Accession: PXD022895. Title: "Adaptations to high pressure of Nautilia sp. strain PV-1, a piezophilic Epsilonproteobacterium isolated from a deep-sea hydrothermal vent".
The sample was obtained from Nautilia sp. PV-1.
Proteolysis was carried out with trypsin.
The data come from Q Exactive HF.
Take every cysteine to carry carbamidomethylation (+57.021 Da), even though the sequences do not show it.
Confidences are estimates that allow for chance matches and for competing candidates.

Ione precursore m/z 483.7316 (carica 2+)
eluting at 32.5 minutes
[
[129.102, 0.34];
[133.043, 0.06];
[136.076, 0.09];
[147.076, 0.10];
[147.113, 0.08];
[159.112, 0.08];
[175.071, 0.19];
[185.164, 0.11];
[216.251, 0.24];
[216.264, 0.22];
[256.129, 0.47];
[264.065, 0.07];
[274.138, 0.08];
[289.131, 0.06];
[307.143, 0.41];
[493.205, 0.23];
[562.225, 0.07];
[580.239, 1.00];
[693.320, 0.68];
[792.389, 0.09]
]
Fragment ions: 147.113 is y1 +K, 307.143 is y2 +C, 493.205 is y4 +GE, 580.239 is y5 +S, 693.320 is y6 +I, 792.389 is y7 +V, 175.071 is b2 +SS, 274.138 is b3 +V, 129.102 is y1-H2O, 289.131 is y2-H2O, 562.225 is y5-H2O, 256.129 is b3-H2O, 147.076 is a2, 133.043 is imm. C(cam)
First choice: SSVISGECK
Certainty: 99%
PTMs: only the fixed ones; Formula: C38H67N11O16S; Cleavages seen: 6 of 8; Protein match: Acetyl-coenzyme A carboxylase carboxyl transferase subunit beta (accD, B9L785)